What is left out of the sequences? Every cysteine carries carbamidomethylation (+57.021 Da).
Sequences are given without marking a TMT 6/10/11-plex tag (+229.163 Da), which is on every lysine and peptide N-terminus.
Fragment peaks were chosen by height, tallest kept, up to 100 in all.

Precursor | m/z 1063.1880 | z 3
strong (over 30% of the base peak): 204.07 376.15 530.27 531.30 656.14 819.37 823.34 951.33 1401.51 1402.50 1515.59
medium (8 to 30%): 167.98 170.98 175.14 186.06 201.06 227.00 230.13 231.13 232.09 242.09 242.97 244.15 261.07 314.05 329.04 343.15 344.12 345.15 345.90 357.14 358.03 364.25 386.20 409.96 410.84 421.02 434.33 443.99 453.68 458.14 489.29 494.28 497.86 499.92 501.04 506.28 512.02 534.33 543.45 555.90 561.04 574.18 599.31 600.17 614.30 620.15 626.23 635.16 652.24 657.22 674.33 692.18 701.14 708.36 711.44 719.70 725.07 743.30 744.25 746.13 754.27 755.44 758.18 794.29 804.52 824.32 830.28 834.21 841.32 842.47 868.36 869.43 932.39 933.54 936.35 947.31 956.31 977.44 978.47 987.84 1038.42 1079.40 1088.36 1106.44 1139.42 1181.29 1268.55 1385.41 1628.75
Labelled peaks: y1 +K at 376.15, y3 +PG at 530.27, y5 +GS[+79.9663] at 754.27, y6 +S at 841.32, b1 +L at 343.15, b2 +Y at 506.28, b4 +TT at 708.36, b5 +D at 823.34, b7 +QS at 1038.42, b8 +T at 1139.42, b10 +FD at 1401.51, b14^2 at 936.35, y4-H3PO4 at 599.31, y6-H3PO4 at 743.30, y7-H3PO4 at 830.28, y8-H3PO4 at 977.44, y9-H3PO4 at 1106.44, b9-H2O at 1268.55, y15^2 or b6 at 951.33, y3 13C at 531.30, y8-H3PO4 13C at 978.47, b10 13C at 1402.50
ID: LYTTDQSTFDILQDLEFSSGS[+79.9663]PGK
Confidence in the match: 0.98
Theoretical neutral mass: 3186.5416 Da; Precursor mass error: +0.2 ppm; Explained intensity: 34%; Cleavages seen: 12 of 23; Protein: Glucocorticoid receptor (NR3C1, P04150); Position in protein: 183-206; Protein's organism: Homo sapiens; Neutral mass: 3186.542 Da; Order not shown by the fragments: Q6-S7, F9-D10, I11-D14, L15-S18, G20-S21, P22-G23

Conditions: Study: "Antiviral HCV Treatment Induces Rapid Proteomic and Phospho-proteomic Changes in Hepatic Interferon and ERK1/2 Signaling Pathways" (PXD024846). The sample was obtained from Homo sapiens. Sample details: material: liver biopsy; clinical group: chronic hepatitis C virus infection; treatment: before and after direct-acting antiviral therapy mixed in TMT plex. Spectra were acquired on Orbitrap Fusion. The fragment scans are low resolution (about ±0.5 m/z).